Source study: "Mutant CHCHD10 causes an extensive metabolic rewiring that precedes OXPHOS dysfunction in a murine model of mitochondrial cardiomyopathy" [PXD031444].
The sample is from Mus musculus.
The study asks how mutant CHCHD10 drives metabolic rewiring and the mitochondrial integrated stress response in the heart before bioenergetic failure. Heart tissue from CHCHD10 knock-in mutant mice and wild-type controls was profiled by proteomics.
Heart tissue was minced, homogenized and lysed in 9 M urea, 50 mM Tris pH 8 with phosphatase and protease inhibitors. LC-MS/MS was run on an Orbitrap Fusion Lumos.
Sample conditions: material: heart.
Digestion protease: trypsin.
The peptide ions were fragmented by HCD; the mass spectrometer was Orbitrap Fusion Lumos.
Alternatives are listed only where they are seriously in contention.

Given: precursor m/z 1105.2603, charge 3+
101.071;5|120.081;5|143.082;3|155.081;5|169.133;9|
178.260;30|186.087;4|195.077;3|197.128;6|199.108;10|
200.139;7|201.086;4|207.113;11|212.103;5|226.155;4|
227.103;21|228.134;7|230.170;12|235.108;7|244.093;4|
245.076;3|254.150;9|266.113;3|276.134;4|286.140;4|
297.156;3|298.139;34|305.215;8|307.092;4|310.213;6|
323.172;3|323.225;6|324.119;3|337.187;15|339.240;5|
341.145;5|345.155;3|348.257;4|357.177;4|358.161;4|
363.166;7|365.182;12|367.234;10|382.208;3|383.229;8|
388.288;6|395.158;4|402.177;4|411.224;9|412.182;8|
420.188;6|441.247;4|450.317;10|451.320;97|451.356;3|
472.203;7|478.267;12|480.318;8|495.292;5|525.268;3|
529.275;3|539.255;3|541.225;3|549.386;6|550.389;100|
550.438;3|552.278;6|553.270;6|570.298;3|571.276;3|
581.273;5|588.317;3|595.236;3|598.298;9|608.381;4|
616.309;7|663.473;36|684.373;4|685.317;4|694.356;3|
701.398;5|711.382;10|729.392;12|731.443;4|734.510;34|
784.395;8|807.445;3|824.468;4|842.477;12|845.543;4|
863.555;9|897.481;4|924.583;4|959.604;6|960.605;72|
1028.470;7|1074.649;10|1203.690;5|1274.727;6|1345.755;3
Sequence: SFQGPVLIGSAQGGVNIEDVAAENPEAIVK(+304.21)
Match confidence: 99%
Runners-up: none
Modified residues: a TMTpro tag on K30
Chemical formula: C140[13C]7H238N36[15N]2O48
Matched intensity: 73%
Cleavages seen: 16 of 29
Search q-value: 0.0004
From protein: Succinate--CoA ligase [ADP-forming] subunit beta, mitochondrial (Sucla2, Q9Z2I9)
Species: Mus musculus
Measured neutral mass: 3312.759 Da
Order not shown by the fragments: S1-F2, P5-V6, G9-V20
What each peak is:
imm Q: 101.07
imm F: 120.08
internal AA: 143.08
internal GP: 155.08
internal PV-CO: 169.13
internal QG: 186.09
internal PV: 197.13
internal PE-CO: 199.11
internal NI-CO: 200.14
internal AE: 201.09
a2: 207.11
internal NP: 212.10
internal PE: 227.10
internal NI: 228.13
b2: 235.11
internal EN: 244.09
internal ED: 245.08
internal GPV: 254.15
internal FQ: 276.13
internal DVA: 286.14
internal PEA: 298.14
whole tag: 305.22
internal PVL: 310.21
internal ENP: 341.15
b3-H2O: 345.16
internal NIE: 357.18
internal IED: 358.16
b3: 363.17
internal GPVL: 367.23
internal QGPV: 382.21
b4-H2O: 402.18
internal PEAI: 411.22
internal AENP: 412.18
b4: 420.19
y1: 451.32
internal NIED: 472.20
internal PVLIG: 480.32
y2: 550.39
a6: 588.32
b6-H2O: 598.30
b6: 616.31
y3: 663.47
a7: 701.40
b7-H2O: 711.38
b7: 729.39
y4: 734.51
b8-H2O: 824.47
b8: 842.48
y5-H2O: 845.54
y5: 863.56
y6: 960.61
y7: 1074.65
y8: 1203.69
y9: 1274.73
y10: 1345.76